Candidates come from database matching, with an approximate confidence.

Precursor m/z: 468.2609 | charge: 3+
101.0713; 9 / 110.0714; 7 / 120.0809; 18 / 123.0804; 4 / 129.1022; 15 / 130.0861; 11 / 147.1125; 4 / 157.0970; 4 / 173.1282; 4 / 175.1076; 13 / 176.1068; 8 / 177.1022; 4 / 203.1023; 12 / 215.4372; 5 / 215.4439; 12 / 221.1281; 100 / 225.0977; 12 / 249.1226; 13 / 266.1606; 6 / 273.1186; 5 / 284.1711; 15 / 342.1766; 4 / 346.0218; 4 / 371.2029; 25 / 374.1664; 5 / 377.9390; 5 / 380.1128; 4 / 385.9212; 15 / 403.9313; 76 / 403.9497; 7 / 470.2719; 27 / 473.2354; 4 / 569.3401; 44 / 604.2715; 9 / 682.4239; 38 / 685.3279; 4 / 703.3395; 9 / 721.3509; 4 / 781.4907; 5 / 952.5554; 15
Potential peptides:
- TFTTGNVLVVSHK - 0.99
Molecular formula: C63H103N17O19
Calculated monoisotopic mass: 1401.7616 Da
Precursor mass error: -0.5 ppm
Share of listed intensity explained: 71%
Cleavages seen: 9 of 12
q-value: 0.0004
Protein match: phosphoglycerate mutase (2,3-diphosphoglycerate-dependent) (sll0395, Q55734)
Residues: 140-152
Taxon: Synechocystis sp.
Measured neutral mass: 1401.761 Da
Stretches of unproven order: T1-F2, G5-N6
Assigned peaks: 147.1125 (y1 +K) | 284.1711 (y2 +H) | 371.2029 (y3 +S) | 470.2719 (y4 +V) | 569.3401 (y5 +V) | 682.4239 (y6 +L) | 781.4907 (y7 +V) | 952.5554 (y9 +GN) | 249.1226 (b2 +TF) | 721.3509 (b7) | 129.1022 (y1-H2O) | 130.0861 (y1-NH3) | 266.1606 (y2-H2O) | 177.1022 (y3-H2O++) | 604.2715 (b6-H2O) | 703.3395 (b7-H2O) | 221.1281 (a2) | 175.1076 (internal TT-CO) | 203.1023 (internal TT) | 225.0977 (internal SH) | 273.1186 (internal TGN) | 374.1664 (internal TTGN) | 110.0714 (imm(H)) | 120.0809 (imm(F))

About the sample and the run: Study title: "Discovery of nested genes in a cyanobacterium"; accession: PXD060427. Taxon: Synechocystis sp. PCC 6803. Sample conditions: strain: PCC 6803 wild type; material: cells; genotype: wild type carrying rhamnose-inducible FLAG-tagged protein plasmid; medium: CD medium, high-density cultivation; time: 24 h after rhamnose induction; extract: anti-FLAG co-immunoprecipitation eluate. The digest was prepared with trypsin. Recorded on Q Exactive HF. Note that fragments of known charge are reported as if singly charged.